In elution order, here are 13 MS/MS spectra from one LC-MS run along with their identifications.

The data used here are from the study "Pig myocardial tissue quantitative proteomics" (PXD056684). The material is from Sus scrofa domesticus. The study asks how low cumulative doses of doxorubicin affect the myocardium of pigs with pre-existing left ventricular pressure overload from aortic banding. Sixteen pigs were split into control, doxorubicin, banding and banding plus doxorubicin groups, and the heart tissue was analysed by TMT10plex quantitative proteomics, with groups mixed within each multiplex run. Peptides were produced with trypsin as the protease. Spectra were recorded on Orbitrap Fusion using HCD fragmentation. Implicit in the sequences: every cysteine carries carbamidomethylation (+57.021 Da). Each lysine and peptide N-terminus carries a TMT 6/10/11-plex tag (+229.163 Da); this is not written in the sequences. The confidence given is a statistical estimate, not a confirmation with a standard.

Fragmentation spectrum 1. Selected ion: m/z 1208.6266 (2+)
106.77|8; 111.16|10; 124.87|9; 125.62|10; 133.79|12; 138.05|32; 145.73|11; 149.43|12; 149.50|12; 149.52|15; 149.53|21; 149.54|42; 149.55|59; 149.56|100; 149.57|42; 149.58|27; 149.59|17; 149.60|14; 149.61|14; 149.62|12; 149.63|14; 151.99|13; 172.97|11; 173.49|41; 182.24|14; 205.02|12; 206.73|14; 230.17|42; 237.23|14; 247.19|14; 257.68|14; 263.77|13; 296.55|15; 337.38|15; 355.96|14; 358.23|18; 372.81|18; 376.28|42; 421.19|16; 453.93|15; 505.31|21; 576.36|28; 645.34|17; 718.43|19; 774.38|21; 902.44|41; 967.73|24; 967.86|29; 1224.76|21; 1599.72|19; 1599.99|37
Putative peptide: QSAEEQAQAQAQAQAAAEK (probable)
Peak assignments: 230.17 = tag ion, 358.23 = b1+, 376.28 = y1+, 505.31 = y2+, 576.36 = y3+, 645.34 = b4+, 718.43 = y5+, 774.38 = b5+, 902.44 = b6+

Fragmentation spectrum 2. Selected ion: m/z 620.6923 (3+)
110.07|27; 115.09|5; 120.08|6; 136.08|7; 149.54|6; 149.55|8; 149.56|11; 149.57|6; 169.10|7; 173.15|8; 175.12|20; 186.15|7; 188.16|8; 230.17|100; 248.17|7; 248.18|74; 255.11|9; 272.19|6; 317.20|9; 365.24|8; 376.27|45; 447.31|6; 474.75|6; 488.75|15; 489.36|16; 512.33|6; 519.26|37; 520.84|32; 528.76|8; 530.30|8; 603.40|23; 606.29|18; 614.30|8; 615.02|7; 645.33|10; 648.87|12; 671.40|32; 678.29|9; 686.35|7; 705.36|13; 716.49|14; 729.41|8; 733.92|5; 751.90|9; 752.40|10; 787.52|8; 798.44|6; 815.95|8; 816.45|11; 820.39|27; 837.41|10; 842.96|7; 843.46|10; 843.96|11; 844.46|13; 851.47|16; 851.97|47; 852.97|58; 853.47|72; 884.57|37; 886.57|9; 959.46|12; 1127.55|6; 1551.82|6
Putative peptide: SSDSVDRPALNLK (secure)
Peak assignments: 230.17 = tag ion, 317.20 = b1+, 376.27 = y1+, 488.75 = b7++, 489.36 = y2+, 512.33 = y7-NH3++, 519.26 = b3+, 520.84 = y7++, 528.76 = b8-NH3++, 603.40 = y3+, 606.29 = b4+, 671.40 = y10++, 686.35 = b11++, 705.36 = b5+, 716.49 = y4+, 787.52 = y5+, 820.39 = b6+, 884.57 = y6+, 959.46 = b7-NH3+, 1127.55 = b9-NH3+

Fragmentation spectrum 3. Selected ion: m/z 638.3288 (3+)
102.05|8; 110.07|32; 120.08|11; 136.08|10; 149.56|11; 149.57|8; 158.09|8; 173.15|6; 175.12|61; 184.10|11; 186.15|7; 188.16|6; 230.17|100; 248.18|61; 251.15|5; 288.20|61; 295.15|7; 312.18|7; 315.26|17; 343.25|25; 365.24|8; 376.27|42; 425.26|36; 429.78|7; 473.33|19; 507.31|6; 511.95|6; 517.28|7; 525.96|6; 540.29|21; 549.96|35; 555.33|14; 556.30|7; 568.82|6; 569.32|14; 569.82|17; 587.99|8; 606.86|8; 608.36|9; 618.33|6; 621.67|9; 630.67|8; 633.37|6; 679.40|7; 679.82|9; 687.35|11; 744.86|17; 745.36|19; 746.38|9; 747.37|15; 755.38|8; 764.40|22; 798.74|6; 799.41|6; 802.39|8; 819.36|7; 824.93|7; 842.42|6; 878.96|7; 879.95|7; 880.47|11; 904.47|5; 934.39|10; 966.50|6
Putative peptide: IPDGERVDFDDIHR (secure)
Peak assignments: 102.05 = immonium E, 110.07 = immonium H, 120.08 = immonium F, 158.09 = y1-NH3+, 175.12 = y1+, 230.17 = tag ion, 295.15 = y2-NH3+, 312.18 = y2+, 315.26 = a1+, 343.25 = b1+, 425.26 = y3+, 540.29 = y4+, 555.33 = b3+, 556.30 = b8++, 679.82 = y11++, 687.35 = b10++, 744.86 = b11++, 745.36 = b11++ 13C, 802.39 = y6+, 880.47 = b6-NH3+

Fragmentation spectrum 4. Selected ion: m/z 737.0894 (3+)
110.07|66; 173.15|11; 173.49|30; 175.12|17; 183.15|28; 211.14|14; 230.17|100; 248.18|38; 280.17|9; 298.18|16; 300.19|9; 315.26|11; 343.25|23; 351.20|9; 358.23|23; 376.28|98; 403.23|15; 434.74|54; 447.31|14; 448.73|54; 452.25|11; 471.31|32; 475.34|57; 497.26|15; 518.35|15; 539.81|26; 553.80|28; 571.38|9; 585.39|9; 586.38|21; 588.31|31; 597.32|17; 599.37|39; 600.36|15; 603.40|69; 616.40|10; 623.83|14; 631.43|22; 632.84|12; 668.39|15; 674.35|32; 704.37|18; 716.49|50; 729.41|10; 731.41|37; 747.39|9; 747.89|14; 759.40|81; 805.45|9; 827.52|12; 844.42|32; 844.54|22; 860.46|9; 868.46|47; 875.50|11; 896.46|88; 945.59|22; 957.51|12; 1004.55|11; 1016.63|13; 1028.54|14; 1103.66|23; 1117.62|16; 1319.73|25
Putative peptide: LQQCHPLSATQIQVK (secure)
Peak assignments: 110.07 = immonium H, 183.15 = PL-CO internal, 211.14 = PL internal, 230.17 = tag ion, 280.17 = PLS-H2O internal, 298.18 = PLS internal, 315.26 = a1+, 343.25 = b1+, 376.28 = y1+, 448.73 = b5++, 471.31 = b2+, 475.34 = y2+, 497.26 = b6++, 553.80 = b7++, 571.38 = a3+, 585.39 = y3-H2O+, 586.38 = y3-NH3+, 588.31 = b8-H2O++, 597.32 = b8++, 599.37 = b3+, 600.36 = y9-NH3++, 603.40 = y3+, 623.83 = b9-H2O++, 632.84 = b9++, 674.35 = b10-H2O++, 716.49 = y4+, 731.41 = precursor-NH3+++, 747.39 = b11++, 747.89 = b11++ 13C, 759.40 = b4+, 827.52 = y5-NH3+, 844.54 = y5+, 868.46 = a5+, 896.46 = b5+, 945.59 = y6+, 1016.63 = y7+, 1103.66 = y8+
Probable co-eluting peptide: QLEEDIAAK/2 at m/z 737.93, with 447.31 = y2+, 518.35 = y3+, 631.43 = y4+, 844.42 = b5+, 875.50 = y6+, 957.51 = b6+, 1004.55 = y7+, 1028.54 = b7+, 1117.62 = y8+

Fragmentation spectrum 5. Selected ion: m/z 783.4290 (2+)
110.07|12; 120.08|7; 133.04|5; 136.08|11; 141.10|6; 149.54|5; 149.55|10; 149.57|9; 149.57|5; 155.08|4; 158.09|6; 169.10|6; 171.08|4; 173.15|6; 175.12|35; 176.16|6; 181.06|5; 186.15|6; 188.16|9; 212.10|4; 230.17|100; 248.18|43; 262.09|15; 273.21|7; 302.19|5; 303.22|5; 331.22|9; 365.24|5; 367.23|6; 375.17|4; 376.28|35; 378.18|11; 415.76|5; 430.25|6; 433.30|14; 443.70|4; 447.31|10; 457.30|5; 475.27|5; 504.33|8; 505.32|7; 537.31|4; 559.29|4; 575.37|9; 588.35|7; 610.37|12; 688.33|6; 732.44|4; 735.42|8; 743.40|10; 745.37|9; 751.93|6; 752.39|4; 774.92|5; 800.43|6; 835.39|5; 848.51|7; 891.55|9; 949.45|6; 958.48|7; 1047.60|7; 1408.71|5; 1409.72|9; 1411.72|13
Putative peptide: TGSIFLAQTQDR (secure)
Peak assignments: 120.08 = immonium F, 158.09 = y1-NH3+, 175.12 = y1+, 230.17 = tag ion, 303.22 = a1+, 331.22 = b1+, 475.27 = b3+, 588.35 = b4+, 735.42 = b5+, 774.92 = precursor-NH3++, 848.51 = b6+, 1047.60 = b8+

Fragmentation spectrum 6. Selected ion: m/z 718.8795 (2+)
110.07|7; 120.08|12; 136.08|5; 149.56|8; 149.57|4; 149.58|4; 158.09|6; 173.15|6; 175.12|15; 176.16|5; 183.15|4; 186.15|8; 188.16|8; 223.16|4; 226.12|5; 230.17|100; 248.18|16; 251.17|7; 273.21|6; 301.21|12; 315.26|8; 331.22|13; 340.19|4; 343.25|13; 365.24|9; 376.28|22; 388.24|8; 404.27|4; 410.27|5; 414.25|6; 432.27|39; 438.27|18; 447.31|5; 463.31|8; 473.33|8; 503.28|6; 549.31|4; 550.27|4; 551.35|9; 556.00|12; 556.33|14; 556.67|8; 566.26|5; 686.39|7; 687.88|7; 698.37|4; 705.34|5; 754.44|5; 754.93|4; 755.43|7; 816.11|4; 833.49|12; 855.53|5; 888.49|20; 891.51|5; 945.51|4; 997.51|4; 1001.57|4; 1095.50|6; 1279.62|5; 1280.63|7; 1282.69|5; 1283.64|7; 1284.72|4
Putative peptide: LCLAAEGFGNR (probable)
Peak assignments: 120.08 = immonium F, 158.09 = y1-NH3+, 175.12 = y1+, 230.17 = tag ion, 315.26 = a1+, 343.25 = b1+, 503.28 = b2+, 550.27 = y5+

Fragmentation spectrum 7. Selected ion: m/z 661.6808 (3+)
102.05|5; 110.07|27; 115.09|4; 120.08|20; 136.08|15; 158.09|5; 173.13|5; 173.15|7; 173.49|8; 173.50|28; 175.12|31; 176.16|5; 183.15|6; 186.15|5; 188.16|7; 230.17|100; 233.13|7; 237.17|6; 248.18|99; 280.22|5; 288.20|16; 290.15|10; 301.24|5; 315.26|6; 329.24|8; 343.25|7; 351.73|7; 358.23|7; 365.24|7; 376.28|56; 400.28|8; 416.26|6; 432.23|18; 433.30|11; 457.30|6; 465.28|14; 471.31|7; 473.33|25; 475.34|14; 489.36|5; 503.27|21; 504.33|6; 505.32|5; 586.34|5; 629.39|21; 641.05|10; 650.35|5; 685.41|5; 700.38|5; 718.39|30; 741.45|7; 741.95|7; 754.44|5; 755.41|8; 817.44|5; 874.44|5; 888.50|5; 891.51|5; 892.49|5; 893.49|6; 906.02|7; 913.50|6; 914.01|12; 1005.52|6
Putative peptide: ISSSNPYSTVTVDDIR (probable)
Peak assignments: 136.08 = immonium Y, 158.09 = y1-NH3+, 175.12 = y1+, 230.17 = tag ion, 288.20 = y2+, 315.26 = a1+, 343.25 = b1+, 503.27 = y9++, 586.34 = b4-H2O+, 700.38 = b5-H2O+, 718.39 = b5+, 817.44 = y7+, 1005.52 = y9+

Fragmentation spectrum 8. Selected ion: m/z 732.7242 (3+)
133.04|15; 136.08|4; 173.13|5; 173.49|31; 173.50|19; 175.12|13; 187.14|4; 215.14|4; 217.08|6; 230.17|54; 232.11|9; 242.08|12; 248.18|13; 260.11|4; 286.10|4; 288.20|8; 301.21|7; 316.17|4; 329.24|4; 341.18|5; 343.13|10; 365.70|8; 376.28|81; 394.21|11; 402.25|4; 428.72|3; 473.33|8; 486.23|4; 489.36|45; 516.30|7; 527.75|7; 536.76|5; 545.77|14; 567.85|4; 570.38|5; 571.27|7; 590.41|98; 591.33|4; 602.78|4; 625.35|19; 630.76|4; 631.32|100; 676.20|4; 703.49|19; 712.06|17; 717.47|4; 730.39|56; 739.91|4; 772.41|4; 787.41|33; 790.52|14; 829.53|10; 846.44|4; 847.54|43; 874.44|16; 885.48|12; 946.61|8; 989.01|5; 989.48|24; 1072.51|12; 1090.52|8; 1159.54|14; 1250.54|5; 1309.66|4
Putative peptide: ATNDVGSDTCVGSITLK (secure)
Peak assignments: 133.04 = immonium C(cam), 187.14 = IT-CO internal, 215.14 = IT internal, 217.08 = DT internal, 230.17 = tag ion, 232.11 = CV-CO internal, 260.11 = CV internal, 301.21 = b1+, 376.28 = y1+, 402.25 = b2+, 489.36 = y2+, 516.30 = b3+, 590.41 = y3+, 631.32 = b4+, 703.49 = y4+, 730.39 = b5+, 787.41 = b6+, 790.52 = y5+, 829.53 = y6-H2O+, 847.54 = y6+, 874.44 = b7+, 946.61 = y7+, 989.48 = b8+, 1072.51 = b9-H2O+, 1090.52 = b9+, 1250.54 = b10+

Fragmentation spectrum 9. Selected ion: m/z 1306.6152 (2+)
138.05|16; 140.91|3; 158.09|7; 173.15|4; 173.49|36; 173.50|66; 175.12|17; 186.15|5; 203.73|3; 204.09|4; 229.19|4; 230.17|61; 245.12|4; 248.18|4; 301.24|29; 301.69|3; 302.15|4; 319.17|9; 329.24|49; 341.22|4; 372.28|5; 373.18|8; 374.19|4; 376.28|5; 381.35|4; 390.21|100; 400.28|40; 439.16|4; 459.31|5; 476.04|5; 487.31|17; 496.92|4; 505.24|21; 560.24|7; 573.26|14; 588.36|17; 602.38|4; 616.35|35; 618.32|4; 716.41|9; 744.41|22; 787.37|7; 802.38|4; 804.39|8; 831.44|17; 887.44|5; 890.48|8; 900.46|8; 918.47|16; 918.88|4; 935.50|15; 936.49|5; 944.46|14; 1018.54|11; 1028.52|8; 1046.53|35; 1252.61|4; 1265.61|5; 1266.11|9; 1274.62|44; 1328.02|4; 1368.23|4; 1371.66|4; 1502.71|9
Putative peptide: VASEQSSQPTCTVGM[Oxidation]WIDAGSR (secure)
Peak assignments: 158.09 = y1-NH3+, 175.12 = y1+, 230.17 = tag ion, 245.12 = y2-NH3+, 301.24 = a1+, 302.15 = y3-NH3+, 319.17 = y3+, 329.24 = b1+, 372.28 = a2+, 373.18 = y4-NH3+, 390.21 = y4+, 400.28 = b2+, 459.31 = a3+, 487.31 = b3+, 505.24 = y5+, 588.36 = a4+, 616.35 = b4+, 618.32 = y6+, 716.41 = a5+, 744.41 = b5+, 787.37 = y7-NH3+, 804.39 = y7+, 831.44 = b6+, 887.44 = y8-CH4SO+, 890.48 = a7+, 900.46 = b7-H2O+, 918.47 = b7+, 944.46 = y9-CH4SO+, 1018.54 = a8+, 1028.52 = b8-H2O+, 1046.53 = b8+, 1274.62 = precursor-CH4SO++, 1502.71 = y14-CH4SO+

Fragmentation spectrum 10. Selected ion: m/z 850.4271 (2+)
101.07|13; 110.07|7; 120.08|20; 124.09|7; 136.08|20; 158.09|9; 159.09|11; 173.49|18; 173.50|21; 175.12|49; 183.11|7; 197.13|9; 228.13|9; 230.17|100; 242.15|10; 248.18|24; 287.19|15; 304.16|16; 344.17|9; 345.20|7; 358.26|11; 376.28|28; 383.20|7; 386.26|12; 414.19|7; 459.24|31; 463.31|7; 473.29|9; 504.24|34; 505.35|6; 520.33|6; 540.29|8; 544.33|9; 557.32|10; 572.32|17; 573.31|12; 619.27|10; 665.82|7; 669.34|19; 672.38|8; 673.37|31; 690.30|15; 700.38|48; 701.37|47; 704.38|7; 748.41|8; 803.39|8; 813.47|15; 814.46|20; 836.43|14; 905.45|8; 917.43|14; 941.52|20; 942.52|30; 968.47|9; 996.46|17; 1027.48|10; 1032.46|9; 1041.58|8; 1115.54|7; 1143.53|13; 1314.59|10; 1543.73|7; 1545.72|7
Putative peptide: GVSAEYCFPVWR (secure)
Peak assignments: 120.08 = immonium F, 136.08 = immonium Y, 158.09 = y1-NH3+, 159.09 = immonium W, 175.12 = y1+, 230.17 = tag ion, 287.19 = b1+, 344.17 = y2-NH3+, 358.26 = a2+, 383.20 = PVW internal, 386.26 = b2+, 473.29 = b3+, 540.29 = y4-NH3+, 544.33 = b4+, 557.32 = y4+, 673.37 = b5+, 704.38 = y5+, 836.43 = b6+, 968.47 = a7+, 996.46 = b7+, 1027.48 = y7+, 1115.54 = a8+, 1143.53 = b8+, 1314.59 = y10+

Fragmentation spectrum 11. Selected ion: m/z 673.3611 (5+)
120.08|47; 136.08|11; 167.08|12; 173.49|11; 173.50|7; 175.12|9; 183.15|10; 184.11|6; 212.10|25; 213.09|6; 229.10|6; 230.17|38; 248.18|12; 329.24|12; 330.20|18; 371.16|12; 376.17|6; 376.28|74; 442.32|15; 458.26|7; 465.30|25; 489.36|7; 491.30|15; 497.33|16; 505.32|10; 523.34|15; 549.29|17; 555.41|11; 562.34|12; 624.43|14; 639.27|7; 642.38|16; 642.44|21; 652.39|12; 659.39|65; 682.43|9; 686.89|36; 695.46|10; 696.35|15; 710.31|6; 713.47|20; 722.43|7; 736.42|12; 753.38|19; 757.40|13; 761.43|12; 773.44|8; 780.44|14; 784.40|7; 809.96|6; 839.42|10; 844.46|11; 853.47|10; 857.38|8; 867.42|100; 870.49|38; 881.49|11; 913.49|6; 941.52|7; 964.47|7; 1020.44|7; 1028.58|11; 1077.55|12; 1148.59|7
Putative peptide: KRADGANSNVFSMFEQTQIQEFK (probable)
Peak assignments: 120.08 = immonium F, 230.17 = tag ion, 376.28 = y1+, 458.26 = b9+++, 465.30 = b4++, 523.34 = y2+, 652.39 = y3+, 686.89 = b9++, 736.42 = b10++, 780.44 = y4+, 809.96 = b11++, 844.46 = b12-H2O++, 853.47 = b12++

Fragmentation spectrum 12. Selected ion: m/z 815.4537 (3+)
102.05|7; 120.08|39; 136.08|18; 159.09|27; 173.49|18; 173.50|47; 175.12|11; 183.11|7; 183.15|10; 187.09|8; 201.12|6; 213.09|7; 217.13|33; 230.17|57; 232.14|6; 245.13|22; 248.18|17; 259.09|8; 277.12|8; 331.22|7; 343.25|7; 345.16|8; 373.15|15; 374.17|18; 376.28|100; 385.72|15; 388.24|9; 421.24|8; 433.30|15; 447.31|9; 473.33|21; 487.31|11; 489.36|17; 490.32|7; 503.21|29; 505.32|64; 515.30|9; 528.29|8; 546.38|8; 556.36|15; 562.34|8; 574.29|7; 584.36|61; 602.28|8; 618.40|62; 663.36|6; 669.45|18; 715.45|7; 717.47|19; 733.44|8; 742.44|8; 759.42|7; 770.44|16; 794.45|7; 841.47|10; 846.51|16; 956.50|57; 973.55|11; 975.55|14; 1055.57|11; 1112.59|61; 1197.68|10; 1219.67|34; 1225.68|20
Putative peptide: TGPVWADVGIPFEEVLEK (secure)
Peak assignments: 102.05 = immonium E, 120.08 = immonium F, 159.09 = immonium W, 217.13 = PF-CO internal, 230.17 = tag ion, 245.13 = PF internal, 259.09 = EE internal, 277.12 = FE internal, 331.22 = b1+, 373.15 = WAD internal, 374.17 = PFE internal, 376.28 = y1+, 388.24 = b2+, 487.31 = y2-H2O+, 503.21 = PFEE internal, 505.32 = y2+, 556.36 = a4+, 584.36 = b4+, 602.28 = PFEEV internal, 618.40 = y3+, 717.47 = y4+, 742.44 = a5+, 770.44 = b5+, 841.47 = b6+, 846.51 = y5+, 956.50 = b7+, 975.55 = y6+, 1055.57 = b8+, 1112.59 = b9+, 1197.68 = a10+, 1219.67 = y8+, 1225.68 = b10+

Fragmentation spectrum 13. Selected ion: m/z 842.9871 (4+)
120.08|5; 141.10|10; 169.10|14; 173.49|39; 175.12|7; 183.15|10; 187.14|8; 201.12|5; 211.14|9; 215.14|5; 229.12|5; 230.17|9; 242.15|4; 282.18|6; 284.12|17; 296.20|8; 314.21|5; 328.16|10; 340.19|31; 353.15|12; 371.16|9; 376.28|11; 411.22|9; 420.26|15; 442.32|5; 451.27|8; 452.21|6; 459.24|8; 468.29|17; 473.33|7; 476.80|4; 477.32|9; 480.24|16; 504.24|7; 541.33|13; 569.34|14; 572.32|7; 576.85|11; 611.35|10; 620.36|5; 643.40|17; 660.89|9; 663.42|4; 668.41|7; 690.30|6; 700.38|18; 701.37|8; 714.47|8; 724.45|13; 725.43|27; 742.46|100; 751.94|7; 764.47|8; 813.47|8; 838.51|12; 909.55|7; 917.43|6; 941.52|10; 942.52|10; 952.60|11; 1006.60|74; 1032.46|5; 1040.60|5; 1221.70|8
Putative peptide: IVGGSVPLEASVLVTIEPADSVPALGVTPPVR (probable)
Peak assignments: 141.10 = PA-CO internal, 169.10 = PA internal, 175.12 = y1+, 183.15 = PL-CO internal, 187.14 = TI-CO internal, 201.12 = VT internal, 211.14 = PL internal, 215.14 = TI internal, 230.17 = tag ion, 242.15 = ALG internal, 282.18 = PAL internal, 284.12 = PAD internal, 296.20 = LVT-H2O internal, 314.21 = LVT internal, 340.19 = PLE internal, 371.16 = PADS internal, 411.22 = PLEA internal, 442.32 = b2+, 451.27 = y4-NH3+, 468.29 = y4+, 569.34 = y5+, 643.40 = b5+, 668.41 = y6+, 714.47 = a6+, 724.45 = b6-H2O+, 725.43 = y7+, 742.46 = b6+, 838.51 = y8+, 909.55 = y9+, 952.60 = b8+, 1006.60 = y10+, 1221.70 = b11-H2O+
Probable co-eluting peptide: NDLQLQVQAEQDNLADAEER/3 at m/z 843.42, with 459.24 = b2+, 504.24 = y4+, 572.32 = b3+, 690.30 = y6+, 700.38 = b4+, 813.47 = b5+, 917.43 = y8+, 941.52 = b6+, 1032.46 = y9+, 1040.60 = b7+